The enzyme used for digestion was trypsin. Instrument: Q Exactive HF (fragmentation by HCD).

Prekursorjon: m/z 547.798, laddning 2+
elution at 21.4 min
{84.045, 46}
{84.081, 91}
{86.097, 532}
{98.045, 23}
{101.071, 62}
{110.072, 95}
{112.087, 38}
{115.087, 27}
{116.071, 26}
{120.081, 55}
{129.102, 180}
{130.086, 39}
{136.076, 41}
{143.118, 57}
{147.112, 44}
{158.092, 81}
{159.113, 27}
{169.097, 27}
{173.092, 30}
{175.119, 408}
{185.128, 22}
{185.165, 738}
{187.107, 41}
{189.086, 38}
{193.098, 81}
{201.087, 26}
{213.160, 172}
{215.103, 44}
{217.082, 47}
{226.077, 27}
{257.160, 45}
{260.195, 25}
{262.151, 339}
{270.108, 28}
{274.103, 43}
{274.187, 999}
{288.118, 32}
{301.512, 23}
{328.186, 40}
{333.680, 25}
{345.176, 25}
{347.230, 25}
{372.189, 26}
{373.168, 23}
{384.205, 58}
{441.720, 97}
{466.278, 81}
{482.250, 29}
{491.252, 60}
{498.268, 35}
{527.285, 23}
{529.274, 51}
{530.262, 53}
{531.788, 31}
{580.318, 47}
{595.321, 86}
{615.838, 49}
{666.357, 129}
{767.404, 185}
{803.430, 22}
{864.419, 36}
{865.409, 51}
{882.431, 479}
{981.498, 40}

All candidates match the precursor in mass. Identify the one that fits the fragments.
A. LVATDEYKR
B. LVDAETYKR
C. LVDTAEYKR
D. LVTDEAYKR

Choice C (LVDTAEYKR).

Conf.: 99%
Annotation: imm E-H2O at 84.05; imm K-NH3 at 84.08; imm L/I at 86.10; imm R-NH3 at 112.09; imm Y at 136.08; y1-NH3 at 158.09; int(TA) at 173.09; y1 at 175.12; a2 at 185.17; int(VD-CO) at 187.11; int(DT-CO) at 189.09; int(AE) at 201.09; b2 at 213.16; int(VD) at 215.10; int(DT) at 217.08; int(DTA-H2O) at 270.11; int(DTA) at 288.12; b3 at 328.19; y5++ at 333.68; y6++ at 384.21; y7++ at 441.72; y3 at 466.28; y8-H2O++ at 482.25; y8++ at 491.25; y4 at 595.32; y5 at 666.36; y6 at 767.40; y7-H2O at 864.42; y7-NH3 at 865.41; y7 at 882.43; y8 at 981.50